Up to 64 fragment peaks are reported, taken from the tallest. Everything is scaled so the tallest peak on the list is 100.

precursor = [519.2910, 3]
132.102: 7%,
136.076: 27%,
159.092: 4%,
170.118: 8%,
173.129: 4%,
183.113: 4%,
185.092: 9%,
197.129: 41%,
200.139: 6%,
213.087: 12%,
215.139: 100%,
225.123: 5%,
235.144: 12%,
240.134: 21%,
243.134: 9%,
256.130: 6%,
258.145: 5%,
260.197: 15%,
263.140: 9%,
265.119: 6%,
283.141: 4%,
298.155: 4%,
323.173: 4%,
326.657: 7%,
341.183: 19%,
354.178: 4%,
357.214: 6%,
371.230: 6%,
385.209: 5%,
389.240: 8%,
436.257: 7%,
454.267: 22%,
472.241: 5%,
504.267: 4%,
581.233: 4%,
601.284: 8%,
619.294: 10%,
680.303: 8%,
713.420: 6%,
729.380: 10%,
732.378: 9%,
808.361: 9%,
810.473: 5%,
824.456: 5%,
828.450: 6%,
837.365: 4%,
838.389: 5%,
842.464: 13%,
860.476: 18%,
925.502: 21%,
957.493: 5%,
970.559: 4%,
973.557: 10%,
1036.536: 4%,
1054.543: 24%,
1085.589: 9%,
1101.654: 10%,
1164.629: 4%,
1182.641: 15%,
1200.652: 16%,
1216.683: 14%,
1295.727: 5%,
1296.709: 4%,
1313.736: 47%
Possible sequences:
1. EIPDKIKLDDEKL [high, 99%]
Modified residues: none | Chemical formula: C69H118N16O24 | Monoisotopic mass: 1554.8505 Da | Backbone bonds with an ion: 11 of 12 | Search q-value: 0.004 | Taxon: Caenorhabditis elegans | Measured neutral mass: 1554.851 Da | Cleavage: one end was not made by the enzyme | Order not shown by the fragments: E1-I2
What each peak is:
215.139,a2
1313.736,y11
454.267,int. IPDK
240.134,int. EK-H2O
341.183,int. PDK
860.476,y7
260.197,y2
1216.683,y10
842.464,y7-H2O
213.087,int. PD
619.294,y5
1101.654,y9
973.557,y8
185.092,int. PD-CO
732.378,y6
243.134,b2
389.240,y3
601.284,y5-H2O
132.102,y1
371.230,y3-H2O
357.214,int. DKI
1295.727,y11-H2O
225.123,b2-H2O
472.241,int. KLDD
258.145,int. EK
1296.709,y11-NH3
504.267,y4

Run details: Taxon: Caenorhabditis elegans. Proteins were digested with chymotrypsin.